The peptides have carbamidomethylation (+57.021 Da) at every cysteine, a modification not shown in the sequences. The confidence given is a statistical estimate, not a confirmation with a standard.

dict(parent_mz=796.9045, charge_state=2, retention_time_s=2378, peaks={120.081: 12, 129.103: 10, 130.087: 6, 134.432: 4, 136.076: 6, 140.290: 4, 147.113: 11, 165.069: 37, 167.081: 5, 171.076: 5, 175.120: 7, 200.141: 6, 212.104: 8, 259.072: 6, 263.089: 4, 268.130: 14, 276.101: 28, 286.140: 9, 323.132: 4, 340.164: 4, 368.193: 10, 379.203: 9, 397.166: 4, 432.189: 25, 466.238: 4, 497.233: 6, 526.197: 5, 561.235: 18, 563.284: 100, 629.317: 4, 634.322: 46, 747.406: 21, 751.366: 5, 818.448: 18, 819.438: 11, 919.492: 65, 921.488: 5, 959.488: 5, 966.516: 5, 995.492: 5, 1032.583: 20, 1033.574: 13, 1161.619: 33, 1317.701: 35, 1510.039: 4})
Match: M[Oxidation]QK[Formyl]EITALAPSTMK
P(correct): 0.90
Modifications: oxidation on M1 and formylation on K3
Theoretical neutral mass: 1591.7950 Da
Precursor error: -0.3 ppm
Explained intensity: 76%
Bonds covered: 11 of 13
Neutral mass: 1591.794 Da
Stretches of unproven order: M1-Q2, T12-M13
Peak annotations: 129.103 y1-H2O | 130.087 y1-NH3 | 147.113 y1 | 212.104 b2-CH4SO | 259.072 b2-NH3 | 268.130 int K[Formyl]E-H2O | 276.101 b2 | 286.140 int K[Formyl]E | 368.193 b3-CH4SO | 379.203 y3 | 432.189 b3 | 466.238 y4 | 497.233 b4-CH4SO | 561.235 b4 | 563.284 y5 | 634.322 y6 | 747.406 y7 | 818.448 y8 | 919.492 y9 | 959.488 b8 | 1032.583 y10 | 1161.619 y11 | 1317.701 y12

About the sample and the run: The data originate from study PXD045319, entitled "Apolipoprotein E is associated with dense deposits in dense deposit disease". The specimen is from Homo sapiens. The study compares the glomerular proteome of two forms of C3 glomerulopathy, dense deposit disease and C3 glomerulonephritis, to explain why deposits appear dense only in dense deposit disease. Glomeruli were laser-microdissected from kidney biopsies of patient cases and controls and analysed by label-free LC-MS/MS. Protease: trypsin.